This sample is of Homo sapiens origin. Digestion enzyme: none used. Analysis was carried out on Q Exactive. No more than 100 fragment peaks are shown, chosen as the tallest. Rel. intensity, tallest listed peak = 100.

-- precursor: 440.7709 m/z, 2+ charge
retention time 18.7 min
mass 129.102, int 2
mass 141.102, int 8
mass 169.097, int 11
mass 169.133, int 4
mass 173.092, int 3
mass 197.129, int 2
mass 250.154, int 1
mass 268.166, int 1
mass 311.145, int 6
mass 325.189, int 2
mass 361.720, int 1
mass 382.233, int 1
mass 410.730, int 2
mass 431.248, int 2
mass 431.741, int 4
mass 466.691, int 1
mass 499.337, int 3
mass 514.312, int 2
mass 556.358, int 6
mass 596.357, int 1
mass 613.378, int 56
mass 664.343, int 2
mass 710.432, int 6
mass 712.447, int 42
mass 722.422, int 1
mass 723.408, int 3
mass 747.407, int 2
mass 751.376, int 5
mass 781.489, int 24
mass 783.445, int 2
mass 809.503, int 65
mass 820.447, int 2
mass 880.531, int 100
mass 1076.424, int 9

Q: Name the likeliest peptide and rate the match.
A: APVGGPKRV - 99%

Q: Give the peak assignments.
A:
mz,ion
809.503,y8
613.378,y6
712.447,y7
169.097,b2
141.102,a2
556.358,y5
169.133,PV-CO internal
499.337,y4
197.129,PV internal
325.189,b4
268.166,b3
382.233,b8++
596.357,y6-NH3
250.154,b3-H2O